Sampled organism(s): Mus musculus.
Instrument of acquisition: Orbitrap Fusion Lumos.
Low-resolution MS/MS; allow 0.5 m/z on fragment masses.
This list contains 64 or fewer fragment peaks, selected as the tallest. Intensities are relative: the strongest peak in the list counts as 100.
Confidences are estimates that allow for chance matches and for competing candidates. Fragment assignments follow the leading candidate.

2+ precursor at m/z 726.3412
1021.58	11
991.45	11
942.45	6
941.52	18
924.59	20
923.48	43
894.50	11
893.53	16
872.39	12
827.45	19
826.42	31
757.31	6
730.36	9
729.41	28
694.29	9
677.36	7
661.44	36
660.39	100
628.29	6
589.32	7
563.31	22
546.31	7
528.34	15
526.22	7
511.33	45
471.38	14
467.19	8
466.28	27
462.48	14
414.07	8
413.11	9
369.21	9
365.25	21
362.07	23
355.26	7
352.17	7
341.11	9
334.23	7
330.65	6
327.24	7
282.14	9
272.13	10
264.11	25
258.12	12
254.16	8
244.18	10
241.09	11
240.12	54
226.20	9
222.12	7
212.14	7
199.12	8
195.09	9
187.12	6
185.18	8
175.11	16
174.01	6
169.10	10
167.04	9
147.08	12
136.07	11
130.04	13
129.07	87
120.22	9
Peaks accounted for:
  175.11 y1+ +R
  272.13 y2+ +P
  369.21 y3+ +P
  466.28 y4+ +P
  563.31 y5+ +P
  660.39 y6+ +P
  330.65 y6++
  1021.58 y9+ +PPS(+79.97)
  511.33 y9++
  174.01 b1+ +(+42.01)-M
  528.34 b4+ +EKP
  254.16 y2-H2O+
  352.17 y3-NH3+
  546.31 y5-NH3+
  729.41 y7-H3PO4+
  365.25 y7-H3PO4++
  826.42 y8-H3PO4+
  923.48 y9-H3PO4+
  526.22 y10-H3PO4++
  413.11 b3-H2O+
  694.29 b6-H3PO4+
  872.39 b7-NH3+
  467.19 y4+ 13C
  661.44 y6+ 13C
  730.36 y7-H3PO4+ 13C
First choice: (+42.01)-MEKPPS(+79.97)PPPPPR
Confidence: uncertain, 55%
Other possibilities: MEK(+42.01)PPS(+79.97)PPPPPR [uncertain, 45%]
Taxon: Mus musculus